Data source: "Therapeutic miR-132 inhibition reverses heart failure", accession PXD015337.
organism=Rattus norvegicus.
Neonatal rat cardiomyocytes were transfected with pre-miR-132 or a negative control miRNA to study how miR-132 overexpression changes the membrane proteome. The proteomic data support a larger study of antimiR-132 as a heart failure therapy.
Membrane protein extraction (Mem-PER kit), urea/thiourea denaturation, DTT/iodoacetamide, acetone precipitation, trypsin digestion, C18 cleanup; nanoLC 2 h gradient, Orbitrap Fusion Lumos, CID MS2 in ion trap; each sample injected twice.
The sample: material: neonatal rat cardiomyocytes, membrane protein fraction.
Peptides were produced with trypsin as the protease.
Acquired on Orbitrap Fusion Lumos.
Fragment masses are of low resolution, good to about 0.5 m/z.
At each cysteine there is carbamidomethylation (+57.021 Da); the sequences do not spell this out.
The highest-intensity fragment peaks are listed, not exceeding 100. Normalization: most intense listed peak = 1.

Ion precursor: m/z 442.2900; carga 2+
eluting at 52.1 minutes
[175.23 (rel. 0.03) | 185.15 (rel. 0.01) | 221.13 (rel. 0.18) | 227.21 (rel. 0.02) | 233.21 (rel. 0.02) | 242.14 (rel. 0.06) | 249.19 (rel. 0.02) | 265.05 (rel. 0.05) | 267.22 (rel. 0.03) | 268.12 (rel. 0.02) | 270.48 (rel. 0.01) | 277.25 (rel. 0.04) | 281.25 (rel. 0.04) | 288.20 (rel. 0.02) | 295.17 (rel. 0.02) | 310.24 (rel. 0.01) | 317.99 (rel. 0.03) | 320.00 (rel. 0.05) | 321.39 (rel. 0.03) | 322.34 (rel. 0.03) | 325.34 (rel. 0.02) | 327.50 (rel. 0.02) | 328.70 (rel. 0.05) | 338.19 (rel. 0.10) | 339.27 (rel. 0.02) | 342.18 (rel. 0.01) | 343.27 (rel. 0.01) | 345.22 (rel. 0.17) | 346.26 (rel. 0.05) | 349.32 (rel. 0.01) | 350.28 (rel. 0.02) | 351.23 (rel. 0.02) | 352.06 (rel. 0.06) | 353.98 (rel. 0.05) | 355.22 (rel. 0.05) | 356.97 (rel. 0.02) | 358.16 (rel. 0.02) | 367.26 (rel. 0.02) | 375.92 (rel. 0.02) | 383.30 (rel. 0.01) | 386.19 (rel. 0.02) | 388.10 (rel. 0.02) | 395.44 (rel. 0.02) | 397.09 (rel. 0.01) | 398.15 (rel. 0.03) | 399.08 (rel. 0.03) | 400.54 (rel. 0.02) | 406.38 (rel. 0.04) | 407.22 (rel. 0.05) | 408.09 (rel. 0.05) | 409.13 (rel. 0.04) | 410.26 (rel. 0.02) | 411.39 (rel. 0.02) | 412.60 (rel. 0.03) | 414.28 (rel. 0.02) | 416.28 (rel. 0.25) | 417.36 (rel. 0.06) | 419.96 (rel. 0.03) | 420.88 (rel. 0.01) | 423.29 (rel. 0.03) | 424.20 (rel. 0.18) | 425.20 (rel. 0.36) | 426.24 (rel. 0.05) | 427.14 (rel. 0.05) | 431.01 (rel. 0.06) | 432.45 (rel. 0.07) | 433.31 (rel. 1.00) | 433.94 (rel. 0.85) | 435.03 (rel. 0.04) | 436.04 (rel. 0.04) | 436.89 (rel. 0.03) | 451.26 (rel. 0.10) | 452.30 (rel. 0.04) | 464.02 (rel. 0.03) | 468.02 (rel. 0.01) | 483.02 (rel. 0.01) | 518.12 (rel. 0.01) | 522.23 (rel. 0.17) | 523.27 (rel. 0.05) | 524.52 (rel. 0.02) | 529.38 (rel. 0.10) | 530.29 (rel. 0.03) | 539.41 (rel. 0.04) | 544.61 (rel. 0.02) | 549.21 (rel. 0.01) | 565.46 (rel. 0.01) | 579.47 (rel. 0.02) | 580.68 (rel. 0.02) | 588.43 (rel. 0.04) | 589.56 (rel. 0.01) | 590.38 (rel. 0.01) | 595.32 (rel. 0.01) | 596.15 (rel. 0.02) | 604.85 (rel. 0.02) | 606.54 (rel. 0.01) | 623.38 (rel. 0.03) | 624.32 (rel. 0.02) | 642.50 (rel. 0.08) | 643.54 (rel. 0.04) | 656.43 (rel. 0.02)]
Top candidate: QLLLAGLR 99%
Modified residues: none; Theoretical neutral mass: 882.5651 Da; Precursor mass error: +0.4 ppm; Matched intensity: 35%; Measured neutral mass: 882.565 Da; Order not fixed by the main ion series: Q1-L2, G6-L7
What each peak is: 433.31 -> parent-H2O++ | 416.28 -> y4 | 345.22 -> y3 | 338.19 -> b3-NH3 | 451.26 -> b4-NH3 | 529.38 -> y5 | 642.50 -> y6 | 417.36 -> y4 M+1 | 242.14 -> b2 | 643.54 -> y6 M+1 | 539.41 -> b5 | 452.30 -> b4-NH3 M+1 | 530.29 -> y5 M+1 | 175.23 -> y1